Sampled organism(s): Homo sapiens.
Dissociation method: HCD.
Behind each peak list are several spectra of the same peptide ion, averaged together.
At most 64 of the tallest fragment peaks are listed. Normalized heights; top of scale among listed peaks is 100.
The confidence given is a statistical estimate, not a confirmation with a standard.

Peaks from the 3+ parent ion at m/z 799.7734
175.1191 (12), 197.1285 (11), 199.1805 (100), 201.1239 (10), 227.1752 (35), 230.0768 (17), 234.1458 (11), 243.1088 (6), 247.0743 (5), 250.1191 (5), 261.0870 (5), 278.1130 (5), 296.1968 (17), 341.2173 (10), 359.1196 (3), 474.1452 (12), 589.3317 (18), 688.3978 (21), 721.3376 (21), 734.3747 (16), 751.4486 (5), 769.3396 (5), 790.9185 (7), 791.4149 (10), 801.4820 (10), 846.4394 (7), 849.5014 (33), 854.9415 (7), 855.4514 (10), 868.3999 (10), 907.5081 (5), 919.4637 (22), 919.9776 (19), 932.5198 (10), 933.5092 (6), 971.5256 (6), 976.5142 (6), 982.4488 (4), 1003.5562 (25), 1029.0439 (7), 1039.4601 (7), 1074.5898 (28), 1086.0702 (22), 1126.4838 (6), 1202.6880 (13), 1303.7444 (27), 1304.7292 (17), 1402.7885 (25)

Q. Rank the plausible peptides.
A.
1) LLNDEDPVVVTKAAMIVNQLSK, 0.99

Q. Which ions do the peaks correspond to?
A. 197.1285: int(PV), 199.1805: a2, 201.1239: int(VT), 227.1752: b2, 230.0768: int(ND), 234.1458: y2, 243.1088: int(NQ), 296.1968: int(PVV), 341.2173: b3, 359.1196: int(NDE), 474.1452: int(NDED), 589.3317: y5, 688.3978: y6, 751.4486: y14^2+, 801.4820: y7, 846.4394: b16-H2O^2+, 849.5014: y16^2+, 855.4514: b16^2+, 932.5198: y8, 933.5092: y8 isotope, 971.5256: y18^2+, 1003.5562: y9, 1029.0439: y19^2+, 1074.5898: y10, 1086.0702: y20^2+, 1202.6880: y11, 1303.7444: y12, 1304.7292: y12 isotope, 1402.7885: y13

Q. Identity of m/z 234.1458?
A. m/z: 234.1458 | Ion: y2 | Description: the last 2 residues (SK), charge 1+